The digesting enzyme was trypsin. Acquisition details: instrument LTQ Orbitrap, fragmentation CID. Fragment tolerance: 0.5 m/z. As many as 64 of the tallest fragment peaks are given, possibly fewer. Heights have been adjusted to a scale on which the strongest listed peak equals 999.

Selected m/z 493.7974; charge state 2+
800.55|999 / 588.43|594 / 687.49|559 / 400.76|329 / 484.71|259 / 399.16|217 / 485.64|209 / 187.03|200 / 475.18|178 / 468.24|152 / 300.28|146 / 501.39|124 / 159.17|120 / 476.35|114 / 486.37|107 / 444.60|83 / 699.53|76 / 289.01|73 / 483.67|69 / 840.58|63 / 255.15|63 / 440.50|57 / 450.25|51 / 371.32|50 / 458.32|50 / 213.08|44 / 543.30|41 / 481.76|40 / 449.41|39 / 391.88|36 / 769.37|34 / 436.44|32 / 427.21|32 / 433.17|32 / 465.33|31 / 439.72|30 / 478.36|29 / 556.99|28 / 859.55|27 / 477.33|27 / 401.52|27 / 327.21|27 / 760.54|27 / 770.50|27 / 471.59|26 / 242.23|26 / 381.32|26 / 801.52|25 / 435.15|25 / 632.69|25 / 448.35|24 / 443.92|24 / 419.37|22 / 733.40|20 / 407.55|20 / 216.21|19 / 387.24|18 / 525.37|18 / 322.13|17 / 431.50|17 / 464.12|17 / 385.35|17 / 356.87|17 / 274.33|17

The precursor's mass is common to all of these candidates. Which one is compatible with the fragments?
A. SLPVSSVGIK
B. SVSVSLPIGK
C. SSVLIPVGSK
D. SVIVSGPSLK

Best fit: D
Compare the matched b and y ions: 3 for A, 7 for B, 6 for C and 13 for D.

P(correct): 0.99
Interpreted peaks:
- 501.39: y5
- 588.43: y6
- 687.49: y7
- 800.55: y8
- 400.76: y8^2
- 187.03: b2
- 300.28: b3
- 399.16: b4
- 486.37: b5
- 543.30: b6
- 840.58: b9
- 381.32: b4-18
- 468.24: b5-18
- 525.37: b6-18
- 159.17: a2
- 371.32: a4
- 699.53: a8
- 484.71: parent-18^2
- 801.52: y8 iso1